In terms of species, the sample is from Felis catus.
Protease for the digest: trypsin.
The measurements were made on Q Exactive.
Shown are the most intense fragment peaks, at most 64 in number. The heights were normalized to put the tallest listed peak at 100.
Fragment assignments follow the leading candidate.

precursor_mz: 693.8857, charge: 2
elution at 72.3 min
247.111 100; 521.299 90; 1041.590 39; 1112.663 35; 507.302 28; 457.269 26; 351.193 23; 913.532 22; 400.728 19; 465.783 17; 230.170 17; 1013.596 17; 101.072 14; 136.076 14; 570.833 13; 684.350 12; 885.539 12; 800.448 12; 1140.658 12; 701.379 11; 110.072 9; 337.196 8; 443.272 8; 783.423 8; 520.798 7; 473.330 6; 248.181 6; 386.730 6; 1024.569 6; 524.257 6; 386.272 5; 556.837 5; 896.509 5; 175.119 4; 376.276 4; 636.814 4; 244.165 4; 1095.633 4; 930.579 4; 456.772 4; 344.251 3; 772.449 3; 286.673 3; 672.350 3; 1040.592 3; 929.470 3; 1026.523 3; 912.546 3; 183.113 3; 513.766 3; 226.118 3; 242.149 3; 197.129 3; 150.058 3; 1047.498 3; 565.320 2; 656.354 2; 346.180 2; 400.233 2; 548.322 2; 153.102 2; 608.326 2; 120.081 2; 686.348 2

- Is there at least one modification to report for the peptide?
  Yes, list a TMT 6/10/11-plex tag on the N-terminus.

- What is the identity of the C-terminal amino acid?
  M = methionine.

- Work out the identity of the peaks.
  150.058 [y1] | 247.111 [y2] | 346.180 [y3] | 386.272 [b1] | 701.379 [b4] | 800.448 [b5] | 400.728 [b5(2+)] | 913.532 [b6] | 457.269 [b6(2+)] | 1041.590 [b7] | 521.299 [b7(2+)] | 1140.658 [b8] | 570.833 [b8(2+)] | 684.350 [b4-NH3] | 783.423 [b5-NH3] | 896.509 [b6-NH3] | 1024.569 [b7-NH3] | 772.449 [a5] | 885.539 [a6] | 1013.596 [a7] | 1112.663 [a8] | 197.129 [int(VP)] | 242.149 [int(LQ)] | 101.072 [imm(Q)] | 230.170 [tag ion]

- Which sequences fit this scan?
  [+229.1629]-RGEEVLQVPM
Assignment confidence: 0.99